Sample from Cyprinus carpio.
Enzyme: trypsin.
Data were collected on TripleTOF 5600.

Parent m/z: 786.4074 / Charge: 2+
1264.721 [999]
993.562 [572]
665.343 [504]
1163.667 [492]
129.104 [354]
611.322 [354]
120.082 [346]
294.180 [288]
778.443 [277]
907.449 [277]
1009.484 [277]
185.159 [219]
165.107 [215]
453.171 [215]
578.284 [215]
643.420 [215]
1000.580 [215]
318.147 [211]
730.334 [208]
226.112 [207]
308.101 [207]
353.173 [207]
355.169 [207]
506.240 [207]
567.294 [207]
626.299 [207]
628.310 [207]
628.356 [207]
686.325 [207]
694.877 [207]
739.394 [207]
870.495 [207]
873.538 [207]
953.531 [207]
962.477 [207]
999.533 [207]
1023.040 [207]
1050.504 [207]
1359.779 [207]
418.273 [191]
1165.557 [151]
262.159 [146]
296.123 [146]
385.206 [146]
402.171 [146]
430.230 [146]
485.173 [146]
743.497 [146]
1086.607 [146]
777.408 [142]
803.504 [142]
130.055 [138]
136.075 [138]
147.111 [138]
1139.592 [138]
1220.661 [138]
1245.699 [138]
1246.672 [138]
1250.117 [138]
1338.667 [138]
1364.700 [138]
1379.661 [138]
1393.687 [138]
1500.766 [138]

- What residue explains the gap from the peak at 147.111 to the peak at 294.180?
  A gap of 147.069 fits phenylalanine (F), residue mass 147.068.

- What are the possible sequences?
  FC(+57.02)TGLSKIEELFK, 99%

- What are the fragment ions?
  1264.721 = y11, 993.562 = y8, 665.343 = y5, 1163.667 = y10, 129.104 = y1-H2O, 120.082 = imm(F), 294.180 = y2, 778.443 = y6, 308.101 = b2, 1165.557 = b10, 777.408 = parent-H2O++, 147.111 = y1

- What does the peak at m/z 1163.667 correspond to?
  The annotation at m/z 1163.667 is y10, which stands for the last 10 residues (GLSKIEELFK), charge 1+.

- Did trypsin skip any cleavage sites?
  missed=1; after K7.

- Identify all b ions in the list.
  b2 and b10.

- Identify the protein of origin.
  creatine kinase (A0A8C2ABE2), residues 275 to 287 (shared; other genes: 7).